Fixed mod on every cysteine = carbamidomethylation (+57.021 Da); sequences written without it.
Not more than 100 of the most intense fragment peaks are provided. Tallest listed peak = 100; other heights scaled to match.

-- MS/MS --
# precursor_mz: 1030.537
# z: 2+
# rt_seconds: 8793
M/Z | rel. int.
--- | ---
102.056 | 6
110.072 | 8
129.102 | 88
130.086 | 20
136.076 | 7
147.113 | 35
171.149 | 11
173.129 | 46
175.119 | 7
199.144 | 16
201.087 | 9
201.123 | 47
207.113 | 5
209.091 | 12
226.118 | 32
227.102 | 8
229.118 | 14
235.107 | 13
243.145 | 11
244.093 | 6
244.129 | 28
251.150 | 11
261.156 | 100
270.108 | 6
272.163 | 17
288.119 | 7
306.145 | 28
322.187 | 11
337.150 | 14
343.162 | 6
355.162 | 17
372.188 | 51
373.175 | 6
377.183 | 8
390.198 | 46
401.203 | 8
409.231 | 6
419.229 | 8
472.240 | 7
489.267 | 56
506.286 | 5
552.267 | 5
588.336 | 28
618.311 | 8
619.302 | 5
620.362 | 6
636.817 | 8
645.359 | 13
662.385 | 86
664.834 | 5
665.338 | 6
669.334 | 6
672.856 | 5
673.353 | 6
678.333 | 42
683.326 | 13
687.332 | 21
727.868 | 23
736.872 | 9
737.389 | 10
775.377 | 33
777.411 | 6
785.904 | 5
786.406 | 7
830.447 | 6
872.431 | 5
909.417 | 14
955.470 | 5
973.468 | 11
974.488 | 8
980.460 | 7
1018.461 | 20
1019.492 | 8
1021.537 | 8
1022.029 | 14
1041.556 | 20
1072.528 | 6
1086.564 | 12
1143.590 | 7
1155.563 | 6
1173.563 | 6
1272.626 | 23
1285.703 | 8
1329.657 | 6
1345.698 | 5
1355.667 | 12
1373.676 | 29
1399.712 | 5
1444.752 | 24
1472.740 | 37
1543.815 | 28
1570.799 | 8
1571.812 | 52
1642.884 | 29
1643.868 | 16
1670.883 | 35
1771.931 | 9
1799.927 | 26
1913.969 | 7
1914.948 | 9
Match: SLAESMRPTLGETVVVENK
Conf.: 0.99
Mods: none
Elemental formula: C87H150N24O31S
Bonds covered: 15 of 18
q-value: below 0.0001
Source protein: Tripartite tricarboxylate transporter family receptor (L490_3794, A0ABR4RB56)
Observed mass: 2059.059 Da
Order not fixed by the main ion series: S1-L2, S5-R7
Fragment ions: 261.156 y2 | 129.102 y1-H2O | 489.267 y4 | 1571.812 b15 | 372.188 y3-H2O | 201.123 b2 | 390.198 y3 | 173.129 a2 | 678.333 b13-H2O 2+ | 1472.740 b14 | 1670.883 b16 | 147.113 y1 | 775.377 b7 | 1373.676 b13 | 1642.884 a16 | 1543.815 a15 | 244.129 y2-NH3 | 588.336 y5 | 1799.927 b17 | 1444.752 a14 | 727.868 b14-H2O 2+ | 1272.626 b12 | 130.086 y1-NH3 | 272.163 b3 | 199.144 internal VV | 1022.029 precursor-NH3 2+ | 229.118 internal VE | 1086.564 b10 | 1355.667 b13-H2O | 243.145 y2-H2O | 973.468 b9 | 171.149 internal VV-CO | 1771.931 a17 | 201.087 internal AE | 736.872 b14 2+ | 636.817 b12 2+ | 1021.537 precursor-H2O 2+ | 401.203 b4 | 1285.703 y12 | 288.119 internal AES | 786.406 b15 2+ | 1143.590 b11 | 472.240 y4-NH3 | 1913.969 b18 | 343.162 internal VEN | 373.175 y3-NH3 | 270.108 internal AES-H2O | 777.411 b15-H2O 2+ | 830.447 y15 2+ | 244.093 internal EN | 102.056 E immonium | 955.470 b9-H2O | 872.431 b8

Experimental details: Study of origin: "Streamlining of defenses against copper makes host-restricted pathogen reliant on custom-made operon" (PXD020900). The sample was taken from Bordetella bronchiseptica. Recorded for this sample: material: cells; medium: Stainer-Scholte medium. The digest was prepared with trypsin. Instrument for these spectra: Q Exactive.